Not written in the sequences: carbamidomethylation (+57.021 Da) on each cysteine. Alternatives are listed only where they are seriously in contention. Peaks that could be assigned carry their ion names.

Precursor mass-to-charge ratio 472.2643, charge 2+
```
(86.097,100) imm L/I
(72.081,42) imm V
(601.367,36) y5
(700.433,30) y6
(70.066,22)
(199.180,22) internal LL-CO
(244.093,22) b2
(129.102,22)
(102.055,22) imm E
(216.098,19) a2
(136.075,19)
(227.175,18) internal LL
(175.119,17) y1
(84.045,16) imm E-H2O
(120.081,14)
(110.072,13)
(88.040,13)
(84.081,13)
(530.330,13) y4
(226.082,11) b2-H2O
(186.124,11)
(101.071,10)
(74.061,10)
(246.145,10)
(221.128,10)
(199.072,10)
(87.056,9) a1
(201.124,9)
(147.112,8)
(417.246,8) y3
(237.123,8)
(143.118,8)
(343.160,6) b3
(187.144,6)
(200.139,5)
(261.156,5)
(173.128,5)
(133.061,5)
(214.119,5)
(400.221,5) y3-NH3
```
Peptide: NEVALLER 0.99
Mods: none
Monoisotopic mass: 942.5134 Da
Matched intensity: 62%
From protein: Cation-dependent mannose-6-phosphate receptor (M6pr, P24668)
Neutral mass: 942.514 Da
Stretches of unproven order: N1-E2, L6-E7

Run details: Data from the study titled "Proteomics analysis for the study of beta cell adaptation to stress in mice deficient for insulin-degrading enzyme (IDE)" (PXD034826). The sample was obtained from Mus musculus. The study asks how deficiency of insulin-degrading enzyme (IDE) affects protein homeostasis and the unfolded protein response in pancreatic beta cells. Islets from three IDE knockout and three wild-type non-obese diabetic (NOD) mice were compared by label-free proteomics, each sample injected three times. Sample details: strain: NOD; material: pancreatic islets. The proteins were cleaved with trypsin. Tandem mass spectra were obtained on timsTOF. Charge deconvolution was applied to those fragments whose charge was readable.